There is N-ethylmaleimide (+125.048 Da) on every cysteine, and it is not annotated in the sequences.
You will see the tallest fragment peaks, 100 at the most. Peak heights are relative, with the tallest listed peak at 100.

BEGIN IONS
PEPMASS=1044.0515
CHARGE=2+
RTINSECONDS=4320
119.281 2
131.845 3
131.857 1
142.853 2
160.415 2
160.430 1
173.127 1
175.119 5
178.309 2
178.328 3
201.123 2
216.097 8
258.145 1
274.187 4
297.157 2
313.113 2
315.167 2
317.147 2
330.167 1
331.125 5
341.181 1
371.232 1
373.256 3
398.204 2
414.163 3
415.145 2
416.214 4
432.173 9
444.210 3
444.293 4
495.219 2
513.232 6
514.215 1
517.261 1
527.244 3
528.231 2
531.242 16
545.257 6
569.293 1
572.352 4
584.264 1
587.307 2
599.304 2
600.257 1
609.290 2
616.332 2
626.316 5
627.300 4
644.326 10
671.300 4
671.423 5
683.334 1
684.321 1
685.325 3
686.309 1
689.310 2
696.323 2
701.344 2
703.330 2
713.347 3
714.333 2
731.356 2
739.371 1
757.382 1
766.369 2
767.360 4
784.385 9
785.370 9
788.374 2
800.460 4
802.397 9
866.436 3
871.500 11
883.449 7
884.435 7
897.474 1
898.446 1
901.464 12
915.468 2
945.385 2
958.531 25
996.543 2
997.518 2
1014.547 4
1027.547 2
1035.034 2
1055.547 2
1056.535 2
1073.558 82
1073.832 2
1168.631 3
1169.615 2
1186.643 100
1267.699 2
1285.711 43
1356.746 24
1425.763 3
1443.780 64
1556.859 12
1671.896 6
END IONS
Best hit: VTNTDISAVIN(deam)SAEVQAVVR
Chance of being right: 0.99
PTMs: deamidation on N11; Molecular formula: C88H151N25O33; Calculated mass: 2086.0906 Da; Precursor error: -1.0 ppm; Explained intensity: 87%; Bond coverage: 18 of 19; Neutral mass: 2086.088 Da; Order taken from the database: V1-T2
Interpreted peaks:
| m/z | ion |
|---|---|
| 1186.643 | y11 |
| 1073.558 | y10 |
| 1443.780 | y14 |
| 1285.711 | y12 |
| 958.531 | y9 |
| 1356.746 | y13 |
| 531.242 | b5 |
| 901.464 | b9 |
| 1556.859 | y15 |
| 871.500 | y8 |
| 644.326 | b6 |
| 432.173 | internal TNTD |
| 802.397 | b8 |
| 784.385 | b8-H2O |
| 785.370 | b8-NH3 |
| 216.097 | internal TN |
| 884.435 | b9-NH3 |
| 883.449 | b9-H2O |
| 513.232 | b5-H2O |
| 1671.896 | y16 |
| 331.125 | internal NTD |
| 626.316 | b6-H2O |
| 671.423 | y6 |
| 175.119 | y1 |
| 572.352 | y5 |
| 1014.547 | b10 |
| 627.300 | b6-NH3 |
| 800.460 | y7 |
| 274.187 | y2 |
| 416.214 | b4 |
| 444.293 | y4 |
| 1425.763 | y14-H2O |
| 1168.631 | y11-H2O |
| 713.347 | b7-H2O |
| 444.210 | internal NTDI |
| 373.256 | y3 |
| 1056.535 | y10-NH3 |
| 616.332 | a6 |
| 201.123 | b2 |
| 731.356 | b7 |
| 398.204 | b4-H2O |
| 996.543 | b10-H2O |
| 297.157 | b3-H2O |
| 315.167 | b3 |
| 1267.699 | y12-H2O |
| 1055.547 | y10-H2O |
| 313.113 | internal NTD-H2O |
| 714.333 | b7-NH3 |
| 997.518 | b10-NH3 |
| 1169.615 | y11-NH3 |
| 317.147 | internal TNT |
| 514.215 | b5-NH3 |
| 173.127 | a2 |
| 371.232 | internal ISAV |
| 258.145 | internal SAV |
| 330.167 | internal TDI |

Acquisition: The study's record names Yarrowia lipolytica and Rhodotorula toruloides. Conditions of this sample: strain: IFO0880; material: cells; method: label-free data-dependent acquisition, Orbitrap Fusion Lumos. The protein sample was treated with trypsin for digestion. Fragmentation mode: HCD.